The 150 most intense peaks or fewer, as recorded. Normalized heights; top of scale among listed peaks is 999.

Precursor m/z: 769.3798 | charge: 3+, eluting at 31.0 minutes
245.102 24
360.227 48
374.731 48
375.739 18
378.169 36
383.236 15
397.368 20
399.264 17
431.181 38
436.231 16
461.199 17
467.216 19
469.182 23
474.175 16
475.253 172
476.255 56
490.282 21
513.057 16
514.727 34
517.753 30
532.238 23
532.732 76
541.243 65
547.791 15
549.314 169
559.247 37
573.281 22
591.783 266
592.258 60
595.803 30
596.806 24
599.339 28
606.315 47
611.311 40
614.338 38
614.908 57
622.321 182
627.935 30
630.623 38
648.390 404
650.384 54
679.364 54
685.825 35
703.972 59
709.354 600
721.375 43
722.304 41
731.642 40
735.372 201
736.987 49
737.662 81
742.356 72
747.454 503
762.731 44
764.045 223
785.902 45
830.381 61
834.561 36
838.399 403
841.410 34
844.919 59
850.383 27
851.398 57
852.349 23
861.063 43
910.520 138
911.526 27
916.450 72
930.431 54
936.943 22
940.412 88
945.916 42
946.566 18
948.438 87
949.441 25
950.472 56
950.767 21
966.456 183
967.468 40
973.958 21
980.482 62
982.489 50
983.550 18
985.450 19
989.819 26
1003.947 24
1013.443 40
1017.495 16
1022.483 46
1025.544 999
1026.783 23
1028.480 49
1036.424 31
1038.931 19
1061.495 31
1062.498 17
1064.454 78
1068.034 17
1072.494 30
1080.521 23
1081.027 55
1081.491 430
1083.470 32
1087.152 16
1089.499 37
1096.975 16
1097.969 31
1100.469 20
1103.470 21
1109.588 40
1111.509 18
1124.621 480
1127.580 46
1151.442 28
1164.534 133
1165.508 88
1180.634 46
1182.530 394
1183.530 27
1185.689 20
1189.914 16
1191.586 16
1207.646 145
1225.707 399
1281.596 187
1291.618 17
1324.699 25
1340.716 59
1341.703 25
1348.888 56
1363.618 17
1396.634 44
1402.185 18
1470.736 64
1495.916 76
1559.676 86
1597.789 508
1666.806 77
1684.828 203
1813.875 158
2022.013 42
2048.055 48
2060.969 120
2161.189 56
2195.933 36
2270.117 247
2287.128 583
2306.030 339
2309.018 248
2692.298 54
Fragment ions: 360.23 [y3]; 378.17 [int(VYD)]; 431.18 [int(DVTD)]; 436.23 [b5]; 475.25 [y4]; 476.26 [y4 iso1]; 532.24 [y9-H2O^2+]; 532.73 [y9-NH3^2+]; 541.24 [y9^2+]; 549.31 [b6]; 622.32 [y5]; 648.39 [b7]; 709.35 [y6]; 747.45 [b8]; 838.40 [y7]; 910.52 [b9]; 911.53 [b9 iso1]; 916.45 [b17^2+]; 948.44 [y8-H2O]; 949.44 [y8-H2O iso1]; 966.46 [y8]; 967.47 [y8 iso1]; 973.96 [b18^2+]; 1022.48 [b19-NH3^2+]; 1025.54 [b10]; 1064.45 [y9-NH3]; 1080.52 [b20^2+]; 1081.03 [y19-NH3^2+]; 1081.49 [y9]; 1124.62 [b11]; 1164.53 [y10-H2O]; 1165.51 [y10-NH3]; 1182.53 [y10]; 1183.53 [y10 iso1]; 1207.65 [b12-H2O]; 1281.60 [y11]; 1396.63 [y12]; 1559.68 [y13]; 1597.79 [b15]; 1666.81 [b16-H2O]; 1684.83 [b16]; 1813.88 [b17-H2O]; 2060.97 [b19]
Assignment: GAHGIIVVYDVTDQESFN[Deamidated]NVK (prob. 90%) or GAHGIIVVYDVTDQESFNN[Deamidated]VK (prob. 5%)
Calculated mass: 2305.1226 Da | Mass error: -2.2 ppm | Cleavages seen: 16 of 20 | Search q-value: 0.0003 | Observed mass: 2305.118 Da | Residues the ladder does not order: G1-I5

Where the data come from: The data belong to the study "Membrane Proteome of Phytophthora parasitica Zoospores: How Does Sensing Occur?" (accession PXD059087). The origin of the sample is Phytophthora nicotianae. Sample conditions: material: zoospore flagella membrane fraction; time: zoospore stage; medium: V8 liquid medium, then 2% water agar for 7 days, zoospores released in water; extract: membrane-enriched (Mem-PER), SDS-PAGE gel band in-gel tryptic digest. Digestion: trypsin. Spectra from timsTOF Pro.